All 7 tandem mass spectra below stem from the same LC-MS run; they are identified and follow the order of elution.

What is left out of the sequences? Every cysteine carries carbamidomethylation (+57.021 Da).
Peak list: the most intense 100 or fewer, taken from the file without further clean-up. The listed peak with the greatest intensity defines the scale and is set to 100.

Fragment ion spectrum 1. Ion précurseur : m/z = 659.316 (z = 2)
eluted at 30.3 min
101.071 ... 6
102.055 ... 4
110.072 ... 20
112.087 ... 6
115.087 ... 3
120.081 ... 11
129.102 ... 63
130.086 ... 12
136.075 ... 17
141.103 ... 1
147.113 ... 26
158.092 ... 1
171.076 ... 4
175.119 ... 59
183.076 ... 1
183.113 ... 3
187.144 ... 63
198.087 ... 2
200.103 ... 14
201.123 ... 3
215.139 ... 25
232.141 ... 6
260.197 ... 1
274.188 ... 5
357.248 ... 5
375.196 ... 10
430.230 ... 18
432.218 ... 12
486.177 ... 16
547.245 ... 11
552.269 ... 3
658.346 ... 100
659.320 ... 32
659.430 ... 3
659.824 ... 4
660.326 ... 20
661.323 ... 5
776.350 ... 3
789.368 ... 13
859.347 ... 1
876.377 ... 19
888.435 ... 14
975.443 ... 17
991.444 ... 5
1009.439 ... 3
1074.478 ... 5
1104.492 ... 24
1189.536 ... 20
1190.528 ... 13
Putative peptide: KDGEVELGDAER [99%]
Precursor neutral mass: 1316.617 Da
What each peak is: 175.119 -> y1+; 1189.536 -> y11+; 888.435 -> y8+; 789.368 -> y7+; 547.245 -> y5+; 375.196 -> y3+; 112.087 -> immonium R-NH3; 102.055 -> immonium E; 158.092 -> y1-NH3+

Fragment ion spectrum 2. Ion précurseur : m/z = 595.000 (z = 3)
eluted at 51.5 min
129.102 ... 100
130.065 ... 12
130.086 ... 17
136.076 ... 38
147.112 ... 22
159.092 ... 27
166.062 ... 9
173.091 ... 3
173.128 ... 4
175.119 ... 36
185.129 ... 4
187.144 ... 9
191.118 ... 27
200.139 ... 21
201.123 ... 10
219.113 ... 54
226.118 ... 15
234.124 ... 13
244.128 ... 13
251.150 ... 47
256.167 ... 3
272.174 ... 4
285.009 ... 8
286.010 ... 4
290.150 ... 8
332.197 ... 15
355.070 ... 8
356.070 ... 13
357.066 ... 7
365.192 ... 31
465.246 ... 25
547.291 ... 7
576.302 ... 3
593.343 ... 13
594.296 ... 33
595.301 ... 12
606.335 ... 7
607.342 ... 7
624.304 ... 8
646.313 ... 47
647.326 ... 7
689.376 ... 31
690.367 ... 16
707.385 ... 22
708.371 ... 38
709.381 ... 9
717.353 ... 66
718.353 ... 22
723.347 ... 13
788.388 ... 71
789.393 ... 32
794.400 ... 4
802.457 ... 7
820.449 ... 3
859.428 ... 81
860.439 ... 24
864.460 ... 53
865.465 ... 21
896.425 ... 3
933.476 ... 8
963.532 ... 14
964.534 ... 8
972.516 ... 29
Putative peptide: IHNIGATLVGVDKFGNK [99%]
Precursor neutral mass: 1781.978 Da
What each peak is: 129.102 -> y1-H2O+; 864.460 -> y8+; 251.150 -> b2+; 708.371 -> y6+; 689.376 -> b7-H2O+; 365.192 -> b3+; 465.246 -> y4+; 147.112 -> y1+; 707.385 -> b7+; 865.465 -> y8+ isotope; 130.086 -> y1-NH3+; 690.367 -> b7-NH3+; 963.532 -> y9+; 593.343 -> y5+; 244.128 -> y2-NH3+; 709.381 -> y6+ isotope; 964.534 -> y9+ isotope; 606.335 -> b6+; 802.457 -> b8-H2O+; 256.167 -> internal-VGV
Likely also present: FALAAAGEEVGR, 2+, precursor 595.81. Ions: 175.119 -> y1+; 219.113 -> b2+; 332.197 -> b3+; 646.313 -> y6+; 717.353 -> y7+; 788.388 -> y8+; 859.428 -> y9+; 972.516 -> y10+

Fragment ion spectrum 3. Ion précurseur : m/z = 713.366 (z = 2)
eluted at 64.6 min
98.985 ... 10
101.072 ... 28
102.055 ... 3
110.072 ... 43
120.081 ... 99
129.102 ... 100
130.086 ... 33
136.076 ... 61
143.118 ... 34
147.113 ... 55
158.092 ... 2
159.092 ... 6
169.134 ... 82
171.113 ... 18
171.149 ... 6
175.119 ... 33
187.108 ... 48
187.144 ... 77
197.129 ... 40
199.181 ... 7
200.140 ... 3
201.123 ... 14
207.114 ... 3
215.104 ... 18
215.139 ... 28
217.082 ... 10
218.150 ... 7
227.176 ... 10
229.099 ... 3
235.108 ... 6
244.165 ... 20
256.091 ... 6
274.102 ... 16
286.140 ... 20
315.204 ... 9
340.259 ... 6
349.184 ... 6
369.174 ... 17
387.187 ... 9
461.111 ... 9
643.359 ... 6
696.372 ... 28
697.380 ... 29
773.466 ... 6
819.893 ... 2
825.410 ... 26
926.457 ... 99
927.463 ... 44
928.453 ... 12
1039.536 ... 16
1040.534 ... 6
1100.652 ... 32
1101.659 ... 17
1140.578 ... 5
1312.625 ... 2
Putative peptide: LGDTITESFLSSR [99%]
Precursor neutral mass: 1424.717 Da
What each peak is: 926.457 -> y8+; 120.081 -> immonium F; 927.463 -> y8+ isotope; 143.118 -> a2+; 175.119 -> y1+; 696.372 -> y6+; 825.410 -> y7+; 286.140 -> b3+; 171.113 -> b2+; 369.174 -> b4-H2O+; 1039.536 -> y9+; 274.102 -> internal-GDT; 387.187 -> b4+; 1040.534 -> y9+ isotope; 349.184 -> y3+; 256.091 -> internal-GDT-H2O; 102.055 -> immonium E; 158.092 -> y1-NH3+

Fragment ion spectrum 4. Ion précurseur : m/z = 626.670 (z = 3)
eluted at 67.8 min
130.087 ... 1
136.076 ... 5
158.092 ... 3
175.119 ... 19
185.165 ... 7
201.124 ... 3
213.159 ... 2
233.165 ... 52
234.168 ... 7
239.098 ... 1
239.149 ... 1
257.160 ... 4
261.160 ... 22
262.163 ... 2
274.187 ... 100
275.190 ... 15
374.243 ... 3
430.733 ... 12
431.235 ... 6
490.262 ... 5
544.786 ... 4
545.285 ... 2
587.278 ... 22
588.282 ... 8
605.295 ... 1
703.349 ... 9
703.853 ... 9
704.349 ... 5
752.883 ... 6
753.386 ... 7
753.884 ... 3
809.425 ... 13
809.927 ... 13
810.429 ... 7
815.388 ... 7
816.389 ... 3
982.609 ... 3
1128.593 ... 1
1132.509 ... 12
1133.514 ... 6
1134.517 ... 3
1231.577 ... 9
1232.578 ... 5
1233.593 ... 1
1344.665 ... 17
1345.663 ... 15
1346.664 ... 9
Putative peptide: FILVTTDLDVRDTDVR [99%]
Precursor neutral mass: 1876.988 Da
What each peak is: 274.187 -> y2+; 233.165 -> a2+; 261.160 -> b2+; 587.278 -> y5-H2O+; 175.119 -> y1+; 275.190 -> y2+ isotope; 809.927 -> y14++ isotope; 809.425 -> y14++; 430.733 -> y7++; 703.349 -> y12++; 703.853 -> y12++ isotope; 588.282 -> y5-H2O+ isotope; 234.168 -> a2+ isotope; 185.165 -> internal-LV-CO; 753.386 -> y13++ isotope; 810.429 -> y14++ 2nd isotope; 752.883 -> y13++; 431.235 -> y7++ isotope; 704.349 -> y12++ 2nd isotope; 490.262 -> y4+; 544.786 -> y9++; 257.160 -> y2-NH3+; 753.884 -> y13++ 2nd isotope; 374.243 -> b3+; 158.092 -> y1-NH3+; 201.124 -> internal-VT; 545.285 -> y9++ isotope; 262.163 -> b2+ isotope; 213.159 -> internal-LV

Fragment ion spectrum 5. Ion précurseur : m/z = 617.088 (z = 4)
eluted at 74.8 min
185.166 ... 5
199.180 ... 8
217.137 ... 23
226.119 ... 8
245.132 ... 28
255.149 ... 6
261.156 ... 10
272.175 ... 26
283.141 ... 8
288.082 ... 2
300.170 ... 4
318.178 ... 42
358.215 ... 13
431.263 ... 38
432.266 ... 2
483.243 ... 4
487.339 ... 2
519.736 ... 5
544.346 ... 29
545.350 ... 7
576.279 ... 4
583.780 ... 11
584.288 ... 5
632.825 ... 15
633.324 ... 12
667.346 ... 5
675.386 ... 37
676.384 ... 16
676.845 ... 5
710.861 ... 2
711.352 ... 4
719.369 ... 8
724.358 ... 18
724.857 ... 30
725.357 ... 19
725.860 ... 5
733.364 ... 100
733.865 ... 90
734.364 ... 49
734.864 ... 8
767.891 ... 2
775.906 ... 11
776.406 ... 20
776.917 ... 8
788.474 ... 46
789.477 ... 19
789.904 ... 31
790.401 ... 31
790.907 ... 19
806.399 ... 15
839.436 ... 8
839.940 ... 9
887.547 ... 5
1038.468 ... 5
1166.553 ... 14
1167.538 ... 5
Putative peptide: WLKELRDHADSNIVIMLIGNK [99%]
Precursor neutral mass: 2464.323 Da
What each peak is: 733.364 -> b12++; 733.865 -> b12++ isotope; 734.364 -> b12++ 2nd isotope; 788.474 -> y7+; 318.178 -> y3+; 431.263 -> y4+; 675.386 -> y6+; 790.401 -> b13++ isotope; 789.904 -> b13++; 724.857 -> b12-NH3++; 544.346 -> y5+; 245.132 -> internal-IM; 272.175 -> a2+; 217.137 -> internal-IM-CO; 790.907 -> b13++ 2nd isotope; 789.477 -> y7+ isotope; 725.357 -> b12-NH3++ isotope; 724.358 -> b12-H2O++; 676.384 -> y6+ isotope; 632.825 -> b10++; 358.215 -> internal-IML; 633.324 -> b10++ isotope; 261.156 -> y2+; 839.940 -> b14++ isotope; 734.864 -> b12++ 3rd isotope; 839.436 -> b14++; 545.350 -> y5+ isotope; 667.346 -> b11-H2O++; 887.547 -> y8+; 725.860 -> b12-NH3++ 2nd isotope; 300.170 -> b2+; 432.266 -> y4+ isotope

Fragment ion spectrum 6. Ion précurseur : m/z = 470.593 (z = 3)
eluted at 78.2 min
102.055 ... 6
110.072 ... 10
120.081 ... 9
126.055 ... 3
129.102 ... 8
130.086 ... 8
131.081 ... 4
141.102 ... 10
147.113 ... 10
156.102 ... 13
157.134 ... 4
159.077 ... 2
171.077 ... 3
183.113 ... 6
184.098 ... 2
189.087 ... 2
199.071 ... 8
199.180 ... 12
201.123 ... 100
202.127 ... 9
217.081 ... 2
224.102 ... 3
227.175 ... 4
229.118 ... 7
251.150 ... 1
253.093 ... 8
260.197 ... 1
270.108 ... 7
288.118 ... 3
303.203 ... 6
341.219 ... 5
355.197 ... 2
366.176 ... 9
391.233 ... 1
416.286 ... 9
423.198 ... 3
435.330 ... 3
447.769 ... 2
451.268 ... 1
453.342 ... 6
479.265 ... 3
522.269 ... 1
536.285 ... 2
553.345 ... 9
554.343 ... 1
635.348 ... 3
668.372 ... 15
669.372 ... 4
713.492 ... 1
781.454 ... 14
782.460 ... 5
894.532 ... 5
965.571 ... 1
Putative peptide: DIESALLDHLGVK [99%]
Precursor neutral mass: 1408.757 Da
What each peak is: 201.123 -> a2+; 668.372 -> y6+; 781.454 -> y7+; 199.180 -> internal-LL-CO; 147.113 -> y1+; 110.072 -> immonium H; 553.345 -> y5+; 416.286 -> y4+; 366.176 -> internal-LDH; 202.127 -> a2+ isotope; 129.102 -> y1-H2O+; 199.071 -> internal-ES-H2O; 130.086 -> y1-NH3+; 253.093 -> internal-DH; 229.118 -> b2+; 270.108 -> internal-ESA-H2O; 102.055 -> immonium E; 303.203 -> y3+; 782.460 -> y7+ isotope; 894.532 -> y8+; 131.081 -> internal-SA-CO; 669.372 -> y6+ isotope; 227.175 -> internal-LL; 288.118 -> internal-ESA; 423.198 -> internal-DHLG; 159.077 -> internal-SA; 189.087 -> internal-ES-CO; 447.769 -> y8++; 217.081 -> internal-ES; 391.233 -> y7++; 965.571 -> y9+; 251.150 -> internal-HL

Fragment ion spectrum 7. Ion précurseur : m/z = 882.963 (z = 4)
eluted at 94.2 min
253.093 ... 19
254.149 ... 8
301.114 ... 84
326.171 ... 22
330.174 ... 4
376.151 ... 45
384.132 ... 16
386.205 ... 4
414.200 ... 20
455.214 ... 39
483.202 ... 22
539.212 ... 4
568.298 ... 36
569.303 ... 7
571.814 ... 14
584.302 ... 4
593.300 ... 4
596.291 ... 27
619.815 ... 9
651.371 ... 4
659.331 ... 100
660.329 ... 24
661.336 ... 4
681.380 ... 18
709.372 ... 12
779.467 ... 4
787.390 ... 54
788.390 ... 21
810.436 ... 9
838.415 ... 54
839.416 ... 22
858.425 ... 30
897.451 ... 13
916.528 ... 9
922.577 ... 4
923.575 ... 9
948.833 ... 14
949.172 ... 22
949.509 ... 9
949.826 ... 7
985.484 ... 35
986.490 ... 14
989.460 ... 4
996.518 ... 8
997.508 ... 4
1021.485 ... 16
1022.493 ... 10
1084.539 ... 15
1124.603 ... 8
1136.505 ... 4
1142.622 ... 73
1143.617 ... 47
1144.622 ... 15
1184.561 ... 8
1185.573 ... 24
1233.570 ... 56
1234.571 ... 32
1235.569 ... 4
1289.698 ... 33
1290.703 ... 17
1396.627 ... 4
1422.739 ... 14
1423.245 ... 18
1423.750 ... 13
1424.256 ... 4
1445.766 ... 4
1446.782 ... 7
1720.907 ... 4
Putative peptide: DANLASIPVEELIEKADGFAGVFPEHKYEIVK [90%]
Precursor neutral mass: 3527.823 Da
What each peak is: 301.114 -> b3+; 1142.622 -> y9+; 1143.617 -> y9+ isotope; 455.214 -> internal-PVEE; 568.298 -> internal-PVEEL; 1289.698 -> y10+; 326.171 -> internal-PVE; 949.172 -> y25+++ isotope; 414.200 -> b4+; 681.380 -> internal-PVEELI; 1423.245 -> y25++ isotope; 1290.703 -> y10+ isotope; 1144.622 -> y9+ 2nd isotope; 571.814 -> y9++; 948.833 -> y25+++; 1422.739 -> y25++; 1423.750 -> y25++ 2nd isotope; 949.509 -> y25+++ 2nd isotope; 916.528 -> y7+; 1124.603 -> y9-H2O+; 569.303 -> internal-PVEEL isotope; 651.371 -> y5+; 779.467 -> y6+; 1445.766 -> y12+; 1424.256 -> y25++ 3rd isotope; 1720.907 -> y15+; 386.205 -> a4+

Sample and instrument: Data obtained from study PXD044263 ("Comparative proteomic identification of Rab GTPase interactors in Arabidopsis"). The sample analysed here came from Arabidopsis thaliana. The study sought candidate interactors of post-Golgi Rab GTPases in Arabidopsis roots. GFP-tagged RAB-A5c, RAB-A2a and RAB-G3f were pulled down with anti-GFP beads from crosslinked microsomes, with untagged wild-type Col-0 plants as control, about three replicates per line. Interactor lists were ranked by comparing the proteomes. The digestion used trypsin. Tandem mass spectra were obtained on Q Exactive.